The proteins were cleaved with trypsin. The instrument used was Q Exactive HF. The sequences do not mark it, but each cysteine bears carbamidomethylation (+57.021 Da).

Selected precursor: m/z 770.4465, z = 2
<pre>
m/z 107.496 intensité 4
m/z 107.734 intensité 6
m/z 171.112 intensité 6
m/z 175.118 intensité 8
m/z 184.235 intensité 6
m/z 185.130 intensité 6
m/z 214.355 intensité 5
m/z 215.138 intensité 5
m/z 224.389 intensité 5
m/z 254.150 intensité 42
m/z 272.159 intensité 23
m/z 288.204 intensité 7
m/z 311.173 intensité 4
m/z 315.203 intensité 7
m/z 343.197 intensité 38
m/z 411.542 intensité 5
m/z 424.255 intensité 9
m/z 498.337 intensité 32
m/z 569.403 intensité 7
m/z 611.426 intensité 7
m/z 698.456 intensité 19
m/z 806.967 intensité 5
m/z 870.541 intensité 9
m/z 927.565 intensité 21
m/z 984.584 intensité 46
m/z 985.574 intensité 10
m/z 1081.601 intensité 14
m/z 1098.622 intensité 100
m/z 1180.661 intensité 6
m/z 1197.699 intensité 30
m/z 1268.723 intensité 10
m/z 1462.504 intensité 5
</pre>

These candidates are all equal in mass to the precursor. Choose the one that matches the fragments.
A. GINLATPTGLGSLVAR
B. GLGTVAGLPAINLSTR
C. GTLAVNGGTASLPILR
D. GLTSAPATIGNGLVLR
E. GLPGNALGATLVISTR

C; GTLAVNGGTASLPILR.

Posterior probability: 99%
Fragment matches: 175.118: y1 +R, 288.204: y2 +L, 498.337: y4 +PI, 611.426: y5 +L, 698.456: y6 +S, 870.541: y8 +TA, 927.565: y9 +G, 984.584: y10 +G, 1098.622: y11 +N, 1197.699: y12 +V, 1268.723: y13 +A, 272.159: b3 +GTL, 343.197: b4 +A, 1081.601: y11-NH3, 1180.661: y12-NH3, 254.150: b3-H2O, 424.255: b5-H2O, 315.203: a4, 171.112: AV internal, 185.130: LA internal, 215.138: TL internal